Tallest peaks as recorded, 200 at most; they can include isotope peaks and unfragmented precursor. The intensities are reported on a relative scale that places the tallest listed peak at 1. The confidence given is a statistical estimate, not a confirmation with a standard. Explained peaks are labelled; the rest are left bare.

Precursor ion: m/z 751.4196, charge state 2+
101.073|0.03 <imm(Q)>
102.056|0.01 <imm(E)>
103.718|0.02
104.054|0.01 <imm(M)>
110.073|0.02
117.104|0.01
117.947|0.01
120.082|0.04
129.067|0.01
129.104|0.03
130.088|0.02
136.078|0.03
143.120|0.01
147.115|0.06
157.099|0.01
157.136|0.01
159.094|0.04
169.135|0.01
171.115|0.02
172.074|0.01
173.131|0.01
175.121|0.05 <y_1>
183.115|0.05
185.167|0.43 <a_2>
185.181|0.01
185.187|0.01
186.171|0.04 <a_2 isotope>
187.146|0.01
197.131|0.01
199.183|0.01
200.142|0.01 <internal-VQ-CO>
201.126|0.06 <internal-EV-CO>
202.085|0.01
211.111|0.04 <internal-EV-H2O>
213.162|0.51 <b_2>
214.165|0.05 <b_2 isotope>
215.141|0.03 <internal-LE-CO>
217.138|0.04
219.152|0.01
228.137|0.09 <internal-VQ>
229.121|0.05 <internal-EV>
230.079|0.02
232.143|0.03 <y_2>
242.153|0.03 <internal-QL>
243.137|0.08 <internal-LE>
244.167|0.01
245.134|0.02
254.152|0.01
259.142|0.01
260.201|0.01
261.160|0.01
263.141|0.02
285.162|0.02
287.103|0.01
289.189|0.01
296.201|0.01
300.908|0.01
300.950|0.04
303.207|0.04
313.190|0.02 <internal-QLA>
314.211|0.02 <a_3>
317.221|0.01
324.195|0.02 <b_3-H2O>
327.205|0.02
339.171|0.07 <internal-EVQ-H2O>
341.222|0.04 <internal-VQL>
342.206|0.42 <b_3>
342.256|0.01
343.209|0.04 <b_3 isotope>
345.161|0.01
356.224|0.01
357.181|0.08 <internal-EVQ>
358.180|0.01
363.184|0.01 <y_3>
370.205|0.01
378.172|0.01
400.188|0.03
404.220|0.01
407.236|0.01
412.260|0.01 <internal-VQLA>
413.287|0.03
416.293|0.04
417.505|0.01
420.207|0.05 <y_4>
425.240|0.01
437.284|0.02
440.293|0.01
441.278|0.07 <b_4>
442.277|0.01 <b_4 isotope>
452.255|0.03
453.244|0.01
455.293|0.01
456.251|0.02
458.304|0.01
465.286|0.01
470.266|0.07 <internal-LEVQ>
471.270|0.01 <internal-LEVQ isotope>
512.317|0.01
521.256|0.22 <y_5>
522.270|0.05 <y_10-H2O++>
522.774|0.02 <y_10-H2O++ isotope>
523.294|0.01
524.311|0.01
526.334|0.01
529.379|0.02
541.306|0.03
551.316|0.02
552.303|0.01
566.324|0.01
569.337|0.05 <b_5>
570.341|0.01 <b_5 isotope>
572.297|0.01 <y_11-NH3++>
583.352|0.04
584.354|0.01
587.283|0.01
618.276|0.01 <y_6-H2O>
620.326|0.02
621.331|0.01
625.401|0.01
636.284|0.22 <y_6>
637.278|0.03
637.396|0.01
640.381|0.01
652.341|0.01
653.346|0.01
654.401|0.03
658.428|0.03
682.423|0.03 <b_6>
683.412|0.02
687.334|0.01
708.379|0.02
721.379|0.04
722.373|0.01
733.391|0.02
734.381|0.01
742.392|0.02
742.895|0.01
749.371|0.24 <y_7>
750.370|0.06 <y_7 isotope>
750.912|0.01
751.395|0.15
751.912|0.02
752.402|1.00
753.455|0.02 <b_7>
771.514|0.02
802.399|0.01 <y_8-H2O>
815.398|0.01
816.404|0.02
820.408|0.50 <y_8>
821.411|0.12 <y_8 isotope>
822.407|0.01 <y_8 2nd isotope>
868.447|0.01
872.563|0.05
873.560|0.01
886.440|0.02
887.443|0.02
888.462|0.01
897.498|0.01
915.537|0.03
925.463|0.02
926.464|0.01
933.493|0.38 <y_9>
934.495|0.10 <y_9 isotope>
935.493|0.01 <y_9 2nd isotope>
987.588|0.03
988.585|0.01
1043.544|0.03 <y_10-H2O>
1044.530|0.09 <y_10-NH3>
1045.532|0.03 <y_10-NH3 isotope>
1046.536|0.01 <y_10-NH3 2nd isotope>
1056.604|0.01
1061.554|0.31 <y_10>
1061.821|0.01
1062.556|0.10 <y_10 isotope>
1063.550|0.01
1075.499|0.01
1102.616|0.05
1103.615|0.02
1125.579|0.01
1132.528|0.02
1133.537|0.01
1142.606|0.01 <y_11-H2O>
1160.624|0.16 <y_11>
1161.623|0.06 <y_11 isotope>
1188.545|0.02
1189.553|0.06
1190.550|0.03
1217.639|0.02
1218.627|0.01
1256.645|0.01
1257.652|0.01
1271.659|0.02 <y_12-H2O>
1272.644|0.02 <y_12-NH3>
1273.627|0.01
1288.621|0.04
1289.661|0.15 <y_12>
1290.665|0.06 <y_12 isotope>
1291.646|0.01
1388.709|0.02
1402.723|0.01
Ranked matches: {"VLEVQLAIDTGMGR": "99%"}
PTMs: none | Molecular formula: C64H112N18O21S | Calculated monoisotopic mass: 1500.7970 Da | Mass error: +18.4 ppm | Residues whose order the peaks leave open: V1-L2

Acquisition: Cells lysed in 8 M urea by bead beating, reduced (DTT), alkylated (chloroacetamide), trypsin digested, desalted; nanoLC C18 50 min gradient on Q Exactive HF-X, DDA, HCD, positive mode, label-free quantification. Experimental condition: material: bacterial cells; medium: meat simulation medium; time: exponential growth phase. Digestion enzyme: trypsin. The instrument was Q Exactive HF-X, and the fragmentation method was HCD.